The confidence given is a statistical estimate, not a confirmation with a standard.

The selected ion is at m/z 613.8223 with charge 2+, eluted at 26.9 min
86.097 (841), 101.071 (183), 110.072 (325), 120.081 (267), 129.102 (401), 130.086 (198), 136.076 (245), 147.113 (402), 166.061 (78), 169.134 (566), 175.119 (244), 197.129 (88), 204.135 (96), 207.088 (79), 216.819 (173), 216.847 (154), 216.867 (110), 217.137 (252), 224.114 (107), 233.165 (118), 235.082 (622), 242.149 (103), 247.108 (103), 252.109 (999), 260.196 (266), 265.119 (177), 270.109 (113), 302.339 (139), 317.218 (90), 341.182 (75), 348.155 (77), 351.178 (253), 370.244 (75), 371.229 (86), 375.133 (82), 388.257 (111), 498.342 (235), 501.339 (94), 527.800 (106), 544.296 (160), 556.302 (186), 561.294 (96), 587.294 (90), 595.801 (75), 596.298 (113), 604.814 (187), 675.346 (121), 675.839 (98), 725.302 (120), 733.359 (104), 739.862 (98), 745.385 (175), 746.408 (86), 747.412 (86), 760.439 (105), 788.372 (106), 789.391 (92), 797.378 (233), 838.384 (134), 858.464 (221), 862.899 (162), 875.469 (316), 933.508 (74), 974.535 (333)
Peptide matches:
- DGPVLNNAELGK, probability 98%
Modified residues: none | Formula: C52H87N15O19 | Theoretical neutral mass: 1225.6303 Da | Error: -0.2 ppm | Bond coverage: 9 of 11 | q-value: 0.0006 | Observed mass: 1225.630 Da
Marked peaks:
86.097,immonium L/I
129.102,y1-H2O
130.086,y1-NH3
147.113,y1
204.135,y2
270.109,b3
317.218,y3
527.800,y10++
556.302,y11++
596.298,b6
604.814,precursor-H2O++
745.385,y7
858.464,y8
Apparently also in the isolation window: NHVDC(cam)VLQLK [z=2] - b2 252.109, y2 260.196, b3 351.178, y3 388.257, y4 501.339, b6 725.302, y6 760.439, b7 838.384, y7 875.469, y8 974.535

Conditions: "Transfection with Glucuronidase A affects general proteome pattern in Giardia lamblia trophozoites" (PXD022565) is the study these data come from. Sample species: Giardia duodenalis assemblage B. The sample: strain: WBC6; material: trophozoites; genotype: wild type (untransfected); medium: modified TYI-S-33. The digestion used trypsin. Fragmentation by HCD; spectra measured on Q Exactive HF.